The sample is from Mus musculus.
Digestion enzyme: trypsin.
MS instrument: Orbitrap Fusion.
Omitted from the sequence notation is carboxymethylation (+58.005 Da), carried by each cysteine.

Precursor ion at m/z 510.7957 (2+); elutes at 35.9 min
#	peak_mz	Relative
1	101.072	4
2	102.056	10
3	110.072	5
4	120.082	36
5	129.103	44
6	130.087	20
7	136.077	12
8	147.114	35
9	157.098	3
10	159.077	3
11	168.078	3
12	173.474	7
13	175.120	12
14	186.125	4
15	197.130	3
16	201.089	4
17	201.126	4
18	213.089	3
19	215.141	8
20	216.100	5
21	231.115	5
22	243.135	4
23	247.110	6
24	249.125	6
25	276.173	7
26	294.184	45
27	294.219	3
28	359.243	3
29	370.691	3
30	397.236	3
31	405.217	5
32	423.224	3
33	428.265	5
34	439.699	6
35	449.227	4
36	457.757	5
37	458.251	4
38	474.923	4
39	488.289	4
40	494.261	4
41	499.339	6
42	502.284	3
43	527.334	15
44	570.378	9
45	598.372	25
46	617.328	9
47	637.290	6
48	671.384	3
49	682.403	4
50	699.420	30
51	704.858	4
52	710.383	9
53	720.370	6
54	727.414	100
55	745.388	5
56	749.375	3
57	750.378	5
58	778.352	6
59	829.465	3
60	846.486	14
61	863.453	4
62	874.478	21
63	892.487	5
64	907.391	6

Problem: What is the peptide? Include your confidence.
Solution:
#1 RGTLVAEFK	confident

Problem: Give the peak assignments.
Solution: immonium E at 102.056, immonium F at 120.082, y1-H2O+ at 129.103, y1-NH3+ at 130.087, y1+ at 147.114, int(GT) at 159.077, int(TL-H2O) at 197.130, int(AE) at 201.089, int(TL) at 215.141, y2-H2O+ at 276.173, y2+ at 294.184, y3-H2O+ at 405.217, y3+ at 423.224, b4+ at 428.265, y4+ at 494.261, a5+ at 499.339, precursor-NH3++ at 502.284, b5+ at 527.334, a6+ at 570.378, b6+ at 598.372, a7+ at 699.420, b7-NH3+ at 710.383, b7+ at 727.414, y8-H2O+ at 846.486, b8+ at 874.478

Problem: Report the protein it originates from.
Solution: T-cell surface antigen CD2 (Cd2, P08920), residues 57 to 65.

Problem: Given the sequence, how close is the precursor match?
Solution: The calculated value is m/z 510.7955, and the resulting error is +0.5 ppm.

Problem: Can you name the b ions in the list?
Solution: b4, b5, b6, b7 and b8.

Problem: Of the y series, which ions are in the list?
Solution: y1, y2, y3 and y4.